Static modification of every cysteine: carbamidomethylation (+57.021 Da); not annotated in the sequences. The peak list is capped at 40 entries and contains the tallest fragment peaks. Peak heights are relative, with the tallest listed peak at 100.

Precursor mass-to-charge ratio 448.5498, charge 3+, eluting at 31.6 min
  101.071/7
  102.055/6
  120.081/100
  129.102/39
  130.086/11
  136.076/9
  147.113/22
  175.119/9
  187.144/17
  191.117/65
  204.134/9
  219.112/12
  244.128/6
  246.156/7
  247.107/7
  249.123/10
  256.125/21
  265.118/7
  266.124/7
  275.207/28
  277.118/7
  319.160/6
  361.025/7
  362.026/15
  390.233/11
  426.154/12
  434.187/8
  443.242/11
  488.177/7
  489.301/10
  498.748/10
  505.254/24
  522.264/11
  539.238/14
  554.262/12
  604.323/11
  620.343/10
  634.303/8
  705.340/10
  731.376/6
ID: AFETM(ox)QMVDKK
Posterior probability: 98%
Monoisotopic mass: 1342.6261 Da
Precursor mass error: +1.1 ppm
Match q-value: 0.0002
Precursor neutral mass: 1342.628 Da
Order not shown by the fragments: A1-F2, T4-Q6
Annotated peaks:
| m/z | ion |
|---|---|
| 120.08 | immonium F |
| 191.12 | a2+ |
| 129.10 | y1-H2O+ |
| 275.21 | y2+ |
| 147.11 | y1+ |
| 554.26 | y9-H2O++ |
| 219.11 | b2+ |
| 130.09 | y1-NH3+ |
| 390.23 | y3+ |
| 498.75 | y8++ |
| 620.34 | y5+ |
| 489.30 | y4+ |
| 249.12 | int. FE-CO |
| 277.12 | int. FE |
| 101.07 | immonium Q |
| 102.06 | immonium E |
| 244.13 | int. DK |
| 731.38 | y6-NH3+ |

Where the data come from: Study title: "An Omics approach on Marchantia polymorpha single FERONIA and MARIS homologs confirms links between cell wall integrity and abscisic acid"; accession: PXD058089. Biological source: Marchantia polymorpha. The sample: run type: fraction series; material: thallus with rhizoids; pooled conditions: Tak-1, Tak-2, Mpfer-1, Mpmri-1; extract: strong cation exchange fractionation; fraction: SCX fraction 6. Protease for the digest: trypsin. Peptides were fragmented with HCD and the spectra were recorded on Q Exactive Plus.